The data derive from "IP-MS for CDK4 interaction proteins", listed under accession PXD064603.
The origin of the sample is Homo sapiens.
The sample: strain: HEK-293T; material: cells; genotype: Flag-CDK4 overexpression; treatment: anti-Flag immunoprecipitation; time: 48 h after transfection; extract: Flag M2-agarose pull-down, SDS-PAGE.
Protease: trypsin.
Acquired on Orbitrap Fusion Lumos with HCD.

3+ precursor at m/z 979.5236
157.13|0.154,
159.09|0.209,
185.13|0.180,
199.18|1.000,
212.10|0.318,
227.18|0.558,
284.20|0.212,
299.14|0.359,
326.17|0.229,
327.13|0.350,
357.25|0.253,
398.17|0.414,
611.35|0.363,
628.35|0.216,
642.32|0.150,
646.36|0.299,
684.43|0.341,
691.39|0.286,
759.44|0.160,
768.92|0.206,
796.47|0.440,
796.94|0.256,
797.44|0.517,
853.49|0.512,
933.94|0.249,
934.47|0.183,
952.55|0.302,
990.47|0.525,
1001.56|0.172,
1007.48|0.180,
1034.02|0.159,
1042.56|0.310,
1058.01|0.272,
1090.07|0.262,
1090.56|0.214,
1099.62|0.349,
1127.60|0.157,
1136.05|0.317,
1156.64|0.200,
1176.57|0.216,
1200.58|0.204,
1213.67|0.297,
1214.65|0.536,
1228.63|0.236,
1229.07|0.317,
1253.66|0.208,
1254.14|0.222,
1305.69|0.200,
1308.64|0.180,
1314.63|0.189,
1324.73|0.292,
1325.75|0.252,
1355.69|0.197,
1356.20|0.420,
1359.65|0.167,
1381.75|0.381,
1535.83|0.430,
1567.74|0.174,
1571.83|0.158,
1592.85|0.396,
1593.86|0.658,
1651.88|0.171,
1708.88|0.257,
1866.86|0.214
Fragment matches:
796.47 → y7
853.49 → y8
952.55 → y9
1099.62 → y10
1213.67 → y11
1381.75 → y13
691.39 → y13^2
1592.85 → y15
796.94 → y15^2
1253.66 → y24^2
1355.69 → y26^2
227.18 → b2
284.20 → b3
646.36 → b7
759.44 → b8
1001.56 → b10
628.35 → b7-18
199.18 → a2
1593.86 → y15+i
Call: IIGFGSALLEEVDPNPANFVGAGIIH(cam)TK (speculative, 35%) / none of these (fair, 65%)
Measured neutral mass: 2935.549 Da